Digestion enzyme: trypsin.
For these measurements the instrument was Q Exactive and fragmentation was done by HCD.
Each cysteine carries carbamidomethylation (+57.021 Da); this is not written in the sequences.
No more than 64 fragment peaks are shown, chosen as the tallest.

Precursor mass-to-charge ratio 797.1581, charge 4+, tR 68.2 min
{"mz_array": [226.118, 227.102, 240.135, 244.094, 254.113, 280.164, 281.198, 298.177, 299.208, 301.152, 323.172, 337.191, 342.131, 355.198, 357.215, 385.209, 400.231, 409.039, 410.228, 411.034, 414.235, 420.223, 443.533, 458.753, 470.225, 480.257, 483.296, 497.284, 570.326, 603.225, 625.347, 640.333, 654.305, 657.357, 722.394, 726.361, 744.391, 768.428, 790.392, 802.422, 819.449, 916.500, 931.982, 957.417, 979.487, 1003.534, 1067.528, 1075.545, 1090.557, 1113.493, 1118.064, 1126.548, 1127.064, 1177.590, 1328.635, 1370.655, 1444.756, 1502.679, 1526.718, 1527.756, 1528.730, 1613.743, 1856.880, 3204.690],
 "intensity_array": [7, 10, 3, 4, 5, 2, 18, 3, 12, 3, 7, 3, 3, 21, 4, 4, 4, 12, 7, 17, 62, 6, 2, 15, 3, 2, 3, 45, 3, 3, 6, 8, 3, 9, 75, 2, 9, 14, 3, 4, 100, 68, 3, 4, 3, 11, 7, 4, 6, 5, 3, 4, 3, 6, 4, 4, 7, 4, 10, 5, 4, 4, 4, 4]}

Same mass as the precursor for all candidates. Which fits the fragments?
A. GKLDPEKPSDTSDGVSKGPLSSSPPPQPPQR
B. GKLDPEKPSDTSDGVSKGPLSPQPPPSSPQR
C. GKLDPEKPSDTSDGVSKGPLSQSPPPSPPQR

A, GKLDPEKPSDTSDGVSKGPLSSSPPPQPPQR.

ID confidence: very strong
Annotation:
m/z 819.449: y7
m/z 722.394: y6
m/z 916.500: y8
m/z 414.235: b4
m/z 497.284: y4
m/z 355.198: int PEK
m/z 281.198: b3-H2O
m/z 458.753: y8(2+)
m/z 768.428: b7
m/z 299.208: b3
m/z 1003.534: y9
m/z 227.102: int PE
m/z 1526.718: b15
m/z 640.333: b6
m/z 410.228: y7(2+)
m/z 226.118: int PQ
m/z 1444.756: y14
m/z 1067.528: b10
m/z 323.172: int PPQ
m/z 1090.557: y10
m/z 625.347: y5
m/z 420.223: int PPPQ
m/z 1177.590: y11
m/z 1370.655: b13
m/z 400.231: y3
m/z 357.215: int KLD
m/z 385.209: int PLSS
m/z 802.422: y7-NH3
m/z 1126.548: b23-H2O(2+)
m/z 1613.743: b16
m/z 1127.064: b23-NH3(2+)
m/z 342.131: int DPE
m/z 298.177: int PLS
m/z 603.225: int PSDTSD
m/z 470.225: int DPEK
m/z 654.305: int PEKPSD
m/z 480.257: y4-NH3
m/z 280.164: int PLS-H2O